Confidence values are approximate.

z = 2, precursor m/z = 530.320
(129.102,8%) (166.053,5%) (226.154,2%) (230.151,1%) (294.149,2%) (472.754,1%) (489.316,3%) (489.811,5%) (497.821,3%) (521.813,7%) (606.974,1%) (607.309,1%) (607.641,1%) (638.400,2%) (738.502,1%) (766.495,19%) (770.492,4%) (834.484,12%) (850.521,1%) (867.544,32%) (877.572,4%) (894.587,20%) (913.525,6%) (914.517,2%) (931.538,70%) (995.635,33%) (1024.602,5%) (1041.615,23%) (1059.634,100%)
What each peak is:
| m/z | ion |
|---|---|
| 166.05 | y1 |
| 226.15 | b2 |
| 230.15 | y2-CH4SO |
| 294.15 | y2 |
| 638.40 | PGTRLL internal |
| 738.50 | a7 |
| 766.50 | b7 |
| 770.49 | y7-CH4SO |
| 834.48 | y7 |
| 867.54 | y8-CH4SO |
| 894.59 | b8 |
| 913.53 | y8-H2O |
| 914.52 | y8-NH3 |
| 931.54 | y8 |
| 1059.63 | parent |
ID: KPGTRLLKM(ox)
Reliability: firm
Runners-up: -
Formula: C46H86N14O12S
Backbone bonds with an ion: 4 of 8
From protein: Condensin complex subunit 2 (NCAPH, Q15003)
Species: Homo sapiens

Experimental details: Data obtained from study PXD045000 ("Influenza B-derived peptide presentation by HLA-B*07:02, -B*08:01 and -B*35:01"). Source species: Homo sapiens. Sample conditions: strain: C1R.B*07:02; material: B-lymphoblastoid cells; genotype: transfected with HLA-B*07:02; treatment: uninfected; extract: HLA class I peptides immunopurified with W6/32 antibody; fraction: pool 5. Protease: none. The mass spectrometer used for acquisition was Q Exactive.